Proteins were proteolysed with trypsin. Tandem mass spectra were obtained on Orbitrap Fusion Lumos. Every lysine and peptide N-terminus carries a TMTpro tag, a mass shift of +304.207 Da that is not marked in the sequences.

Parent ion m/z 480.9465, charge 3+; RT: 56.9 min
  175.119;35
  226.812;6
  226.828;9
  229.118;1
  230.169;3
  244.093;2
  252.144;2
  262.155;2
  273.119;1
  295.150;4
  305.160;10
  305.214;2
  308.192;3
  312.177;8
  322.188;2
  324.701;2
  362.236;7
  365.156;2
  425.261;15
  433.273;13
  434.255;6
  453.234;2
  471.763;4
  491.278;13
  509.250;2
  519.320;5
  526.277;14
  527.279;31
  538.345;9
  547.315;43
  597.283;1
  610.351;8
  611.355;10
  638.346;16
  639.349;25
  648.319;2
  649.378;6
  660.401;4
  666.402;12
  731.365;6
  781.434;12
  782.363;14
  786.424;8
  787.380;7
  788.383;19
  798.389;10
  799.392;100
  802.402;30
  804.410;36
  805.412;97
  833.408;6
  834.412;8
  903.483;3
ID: GANIDQLIHR
P(correct): 0.99
Modified residues: only the fixed ones | Calculated monoisotopic mass: 1439.8170 Da | Bond coverage: 9 of 9 | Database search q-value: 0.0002
Interpreted peaks: {"y1": 175.119, "y2": 312.177, "y3": 425.261, "y4": 538.345, "y5": 666.402, "y6": 781.434, "b1": 362.236, "b2": 433.273, "b3": 547.315, "b4": 660.401, "b6": 903.483, "y2-NH3": 295.150, "y5-NH3": 649.378, "a3": 519.320, "tag ion": 305.214}